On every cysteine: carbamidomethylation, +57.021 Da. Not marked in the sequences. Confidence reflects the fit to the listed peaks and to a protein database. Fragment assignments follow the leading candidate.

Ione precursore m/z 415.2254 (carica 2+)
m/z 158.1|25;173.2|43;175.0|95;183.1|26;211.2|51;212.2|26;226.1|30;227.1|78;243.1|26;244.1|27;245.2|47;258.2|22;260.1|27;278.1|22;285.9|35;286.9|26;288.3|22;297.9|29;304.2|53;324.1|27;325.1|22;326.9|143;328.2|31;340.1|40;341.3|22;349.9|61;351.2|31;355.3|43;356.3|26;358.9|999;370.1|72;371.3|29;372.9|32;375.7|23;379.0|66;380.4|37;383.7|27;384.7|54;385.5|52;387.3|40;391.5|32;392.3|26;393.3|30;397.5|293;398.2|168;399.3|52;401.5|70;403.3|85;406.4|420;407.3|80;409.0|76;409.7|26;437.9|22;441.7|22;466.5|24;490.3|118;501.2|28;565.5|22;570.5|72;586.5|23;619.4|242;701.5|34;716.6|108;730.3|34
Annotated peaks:
- 158.1: y1-NH3
- 175.0: y1
- 183.1: a2
- 211.2: b2
- 304.2: y2
- 358.9: y6^2+
- 403.3: y3
- 406.4: p-H2O^2+
- 490.3: y4
- 619.4: y5
- 716.6: y6
Proposed peptides:
1. LPESVER, probability 90%
Monoisotopic mass: 828.4341 Da | Mass error: +2.5 ppm | Explained intensity: 47% | Backbone bonds with an ion: 6 of 6 | Observed mass: 828.436 Da

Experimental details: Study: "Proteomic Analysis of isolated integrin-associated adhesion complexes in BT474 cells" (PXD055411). Sampled organism(s): Homo sapiens. Data were collected on LTQ FT. MS2 resolution: low (0.5 m/z tolerance).